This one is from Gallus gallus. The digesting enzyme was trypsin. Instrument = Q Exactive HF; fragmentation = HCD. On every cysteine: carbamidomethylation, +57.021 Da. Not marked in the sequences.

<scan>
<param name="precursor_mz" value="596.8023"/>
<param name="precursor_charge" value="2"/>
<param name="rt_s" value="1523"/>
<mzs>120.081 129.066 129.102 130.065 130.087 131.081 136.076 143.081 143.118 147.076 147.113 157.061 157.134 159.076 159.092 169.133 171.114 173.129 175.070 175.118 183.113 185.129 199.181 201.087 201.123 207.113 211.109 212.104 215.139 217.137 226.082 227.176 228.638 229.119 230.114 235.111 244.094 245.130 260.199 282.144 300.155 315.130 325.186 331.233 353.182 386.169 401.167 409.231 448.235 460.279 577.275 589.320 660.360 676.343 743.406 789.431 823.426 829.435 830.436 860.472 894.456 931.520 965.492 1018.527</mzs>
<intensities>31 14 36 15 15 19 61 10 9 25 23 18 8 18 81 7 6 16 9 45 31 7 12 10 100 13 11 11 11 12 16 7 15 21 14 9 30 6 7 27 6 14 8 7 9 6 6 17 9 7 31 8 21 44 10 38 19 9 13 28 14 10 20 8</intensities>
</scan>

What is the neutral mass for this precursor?
From (m/z − 1.00728) × 2 we get 1191.590 Da.

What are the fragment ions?
175.118 [y1]; 448.235 [y3]; 577.275 [y4]; 676.343 [y5]; 789.431 [y6]; 860.472 [y7]; 931.520 [y8]; 1018.527 [y9]; 175.070 [b2]; 157.061 [b2-18]; 244.094 [b3-18]; 315.130 [b4-18]; 386.169 [b5-18]; 147.076 [a2]; 212.104 [SAA-18 internal]; 230.114 [SAA internal]

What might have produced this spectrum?
SSSAALVECLR
Assignment confidence: almost certain
Runners-up: none close